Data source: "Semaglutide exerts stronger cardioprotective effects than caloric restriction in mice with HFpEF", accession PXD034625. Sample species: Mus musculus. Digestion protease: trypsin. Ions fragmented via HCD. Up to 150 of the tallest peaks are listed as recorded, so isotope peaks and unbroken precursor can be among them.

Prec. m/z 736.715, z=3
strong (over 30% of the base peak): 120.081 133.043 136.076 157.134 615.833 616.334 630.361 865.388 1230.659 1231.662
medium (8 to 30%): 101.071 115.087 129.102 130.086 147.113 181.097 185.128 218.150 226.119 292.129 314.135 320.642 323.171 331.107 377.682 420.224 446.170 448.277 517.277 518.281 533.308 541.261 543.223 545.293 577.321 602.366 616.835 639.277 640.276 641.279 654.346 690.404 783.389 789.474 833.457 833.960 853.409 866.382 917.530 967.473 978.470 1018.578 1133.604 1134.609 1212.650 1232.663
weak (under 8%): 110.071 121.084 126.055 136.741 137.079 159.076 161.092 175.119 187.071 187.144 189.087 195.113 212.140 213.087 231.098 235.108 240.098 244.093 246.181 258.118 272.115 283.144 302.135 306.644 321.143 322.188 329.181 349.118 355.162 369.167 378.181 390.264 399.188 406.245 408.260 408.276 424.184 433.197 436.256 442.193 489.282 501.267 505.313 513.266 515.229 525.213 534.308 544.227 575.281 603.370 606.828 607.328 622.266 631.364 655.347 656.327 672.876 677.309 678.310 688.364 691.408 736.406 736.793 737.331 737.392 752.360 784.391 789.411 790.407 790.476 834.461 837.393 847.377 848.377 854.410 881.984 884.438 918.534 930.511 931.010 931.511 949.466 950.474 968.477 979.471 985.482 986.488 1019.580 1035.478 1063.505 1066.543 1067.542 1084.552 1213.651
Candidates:
1. TSC(+57.02)PPPPQIPN(+0.98)TQVIETTVK | 99%
PTMs: carbamidomethylation on C3 and deamidation on N11
Chemical formula: C96H158N24O33S
Intensity explained: 64%
Bond coverage: 16 of 19
Species: Mus musculus
Residues whose order the peaks leave open: T1-S2, P7-Q8
Fragment assignments:
* 615.833 = y(11)^2+
* 1230.659 = y(11)
* 616.334 = y(11)^2+ isotope
* 1231.662 = y(11) isotope
* 133.043 = imm. C(cam)
* 865.388 = b(8)
* 630.361 = int(PPPPQI)
* 147.113 = y(1)
* 517.277 = int(PPPPQ)
* 640.276 = b(6)
* 226.119 = int(PQ)
* 129.102 = y(1)-H2O
* 1133.604 = y(10)
* 543.223 = b(5)
* 101.071 = imm. Q
* 616.835 = y(11)^2+ 2nd isotope
* 690.404 = y(6)
* 1018.578 = y(9)
* 1232.663 = y(11) 2nd isotope
* 323.171 = int(PPQ)
* 130.086 = y(1)-NH3
* 1134.609 = y(10) isotope
* 654.346 = int(PN(+0.98)TQVI)
* 314.135 = int(PN(+0.98)T)
* 978.470 = b(9)
* 541.261 = int(PN(+0.98)TQV)
* 420.224 = int(PPPQ)
* 917.530 = y(8)
* 833.960 = y(15)^2+ isotope
* 533.308 = int(PPPQI)
* 331.107 = b(3)-H2O
* 641.279 = b(6) isotope
* 789.474 = y(7)
* 833.457 = y(15)^2+
* 1212.650 = y(11)-H2O
* 577.321 = y(5)
* 518.281 = int(PPPPQ) isotope
* 446.170 = b(4)
* 448.277 = y(4)
* 930.511 = y(17)^2+
* 189.087 = b(2)
* 436.256 = int(PPQI)
* 847.377 = b(8)-H2O
* 631.364 = int(PPPPQI) isotope
* 246.181 = y(2)
* 213.087 = int(PN(+0.98))
* 655.347 = int(PN(+0.98)TQVI) isotope
* 931.010 = y(17)^2+ isotope
* 606.828 = y(11)-H2O^2+
* 1019.580 = y(9) isotope
* 979.471 = b(9) isotope
* 691.408 = y(6) isotope
* 950.474 = a(9)
* 544.227 = b(5) isotope
* 622.266 = b(6)-H2O
* 442.193 = int(PN(+0.98)TQ)
* 1213.651 = y(11)-H2O isotope
* 195.113 = int(PP)
* 161.092 = a(2)
* 349.118 = b(3)
* 525.213 = b(5)-H2O
* 534.308 = int(PPPQI) isotope
* 329.181 = int(TQV)
* 607.328 = y(11)-H2O^2+ isotope
* 918.534 = y(8) isotope
* 837.393 = a(8)
* 881.984 = y(16)^2+
* 790.476 = y(7) isotope
* 834.461 = y(15)^2+ 2nd isotope
* 515.229 = a(5)
* 848.377 = b(8)-H2O isotope
* 931.511 = y(17)^2+ 2nd isotope
* 231.098 = int(ET)